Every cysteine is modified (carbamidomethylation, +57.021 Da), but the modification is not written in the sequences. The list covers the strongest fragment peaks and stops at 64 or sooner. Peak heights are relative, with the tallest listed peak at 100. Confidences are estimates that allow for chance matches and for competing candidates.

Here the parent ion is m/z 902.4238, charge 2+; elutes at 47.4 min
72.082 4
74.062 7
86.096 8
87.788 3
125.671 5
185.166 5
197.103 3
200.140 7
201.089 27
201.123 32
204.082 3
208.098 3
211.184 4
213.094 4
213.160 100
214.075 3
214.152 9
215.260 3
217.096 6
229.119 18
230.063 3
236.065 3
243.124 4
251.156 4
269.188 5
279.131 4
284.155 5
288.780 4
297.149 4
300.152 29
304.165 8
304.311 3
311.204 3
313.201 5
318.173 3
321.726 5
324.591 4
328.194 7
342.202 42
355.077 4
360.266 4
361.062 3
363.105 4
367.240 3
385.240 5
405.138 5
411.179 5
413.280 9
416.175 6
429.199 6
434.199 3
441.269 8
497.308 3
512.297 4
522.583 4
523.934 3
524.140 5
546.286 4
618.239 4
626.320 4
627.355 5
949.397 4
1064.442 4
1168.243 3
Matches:
* LVEVAEVDCQDIEER	0.99
Explained intensity: 45%; Cleavages seen: 7 of 14; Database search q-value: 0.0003; Precursor neutral mass: 1802.833 Da; Residues the ladder does not order: L1-V2, A5-V7, C9-D11, I12-E13, E14-R15
Annotated peaks:
304.165,y2 +ER
546.286,y4 +IE
949.397,y7 +CQD
1064.442,y8 +D
213.160,b2 +LV
342.202,b3 +E
441.269,b4 +V
416.175,y3-NH3
185.166,a2
300.152,internal EVA
429.199,internal EVAE
72.082,imm(V)
86.096,imm(L/I)

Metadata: Conditions of this sample: extract: tryptic peptide digest. Proteins were subjected to digestion with trypsin. These spectra were measured on timsTOF HT.